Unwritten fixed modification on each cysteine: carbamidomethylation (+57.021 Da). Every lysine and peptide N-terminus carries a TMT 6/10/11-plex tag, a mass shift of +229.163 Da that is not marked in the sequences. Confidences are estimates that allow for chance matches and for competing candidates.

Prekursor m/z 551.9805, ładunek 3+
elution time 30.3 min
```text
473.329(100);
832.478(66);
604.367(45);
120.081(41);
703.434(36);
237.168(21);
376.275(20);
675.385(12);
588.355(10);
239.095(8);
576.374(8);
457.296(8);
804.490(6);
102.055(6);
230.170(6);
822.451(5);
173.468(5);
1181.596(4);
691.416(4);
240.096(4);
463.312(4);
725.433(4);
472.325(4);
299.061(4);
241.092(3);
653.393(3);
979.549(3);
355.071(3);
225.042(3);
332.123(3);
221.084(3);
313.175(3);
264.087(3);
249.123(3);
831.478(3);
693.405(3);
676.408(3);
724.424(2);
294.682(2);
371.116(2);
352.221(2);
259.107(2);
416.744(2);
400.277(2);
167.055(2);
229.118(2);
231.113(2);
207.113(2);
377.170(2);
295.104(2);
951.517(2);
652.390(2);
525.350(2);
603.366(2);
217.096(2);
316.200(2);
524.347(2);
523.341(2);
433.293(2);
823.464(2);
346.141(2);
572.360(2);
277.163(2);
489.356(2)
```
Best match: GLGFVEFSDPK, probability 99%
Modifications: only the fixed ones
Calculated mass: 1652.9180 Da
Error: +1.0 ppm
Bonds covered: 9 of 10
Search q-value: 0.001
Source protein: RRM domain-containing protein (CHLRE_01g038650v5, A0A2K3E780)
Residues: 72-82
Taxon: Chlamydomonas reinhardtii
Order not fixed by the main ion series: G1-L2
Fragment annotation: Imm-E at 102.055, Imm-F at 120.081, internal VE at 229.118, whole tag at 230.170, y2++ at 237.168, y3++ at 294.682, y1 at 376.275, b2 at 400.277, b3 at 457.296, y2 at 473.329, a4 at 576.374, y3 at 588.355, b4 at 604.367, y4 at 675.385, b5 at 703.434, y5 at 822.451, b6 at 832.478, y6 at 951.517, b7 at 979.549, b9 at 1181.596

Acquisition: Species sampled: Chlamydomonas reinhardtii. Sample details: material: extracellular vesicles from culture medium. Proteins were cut into peptides with trypsin. Run on Orbitrap Fusion, fragmented with HCD.